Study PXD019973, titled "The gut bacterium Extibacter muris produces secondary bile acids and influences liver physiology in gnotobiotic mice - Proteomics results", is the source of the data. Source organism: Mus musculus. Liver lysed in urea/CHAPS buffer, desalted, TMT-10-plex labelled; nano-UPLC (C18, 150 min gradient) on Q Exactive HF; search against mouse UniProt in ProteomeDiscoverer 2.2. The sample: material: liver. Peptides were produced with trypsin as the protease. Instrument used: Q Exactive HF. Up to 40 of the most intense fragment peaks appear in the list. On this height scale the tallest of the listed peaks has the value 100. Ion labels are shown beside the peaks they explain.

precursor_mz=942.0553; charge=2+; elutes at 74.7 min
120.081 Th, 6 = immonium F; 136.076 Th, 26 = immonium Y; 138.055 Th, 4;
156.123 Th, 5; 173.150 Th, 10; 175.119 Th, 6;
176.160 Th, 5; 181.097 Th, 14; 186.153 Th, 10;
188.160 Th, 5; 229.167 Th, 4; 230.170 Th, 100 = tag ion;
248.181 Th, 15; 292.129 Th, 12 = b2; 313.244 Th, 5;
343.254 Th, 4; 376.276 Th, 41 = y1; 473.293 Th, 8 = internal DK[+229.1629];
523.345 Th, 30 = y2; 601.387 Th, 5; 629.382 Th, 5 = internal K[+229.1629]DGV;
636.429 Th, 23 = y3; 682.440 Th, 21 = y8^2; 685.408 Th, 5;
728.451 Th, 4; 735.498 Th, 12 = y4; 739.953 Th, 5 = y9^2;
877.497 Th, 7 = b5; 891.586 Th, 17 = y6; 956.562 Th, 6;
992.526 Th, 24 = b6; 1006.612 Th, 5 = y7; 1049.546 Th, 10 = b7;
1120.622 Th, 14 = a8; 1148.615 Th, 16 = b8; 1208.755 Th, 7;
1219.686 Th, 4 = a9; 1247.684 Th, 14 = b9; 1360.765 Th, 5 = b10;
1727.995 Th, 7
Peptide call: YQLDK[+229.1629]DGVVLFK[+229.1629] - 0.99
PTMs: a TMT 6/10/11-plex tag on K5 and a TMT 6/10/11-plex tag on K12; Backbone bonds with an ion: 10 of 11; Source protein: Protein disulfide-isomerase (P4hb, P09103); Protein positions: 198-209; Organism: Mus musculus; Precursor neutral mass: 1882.096 Da; Residues whose order the peaks leave open: Y1-Q2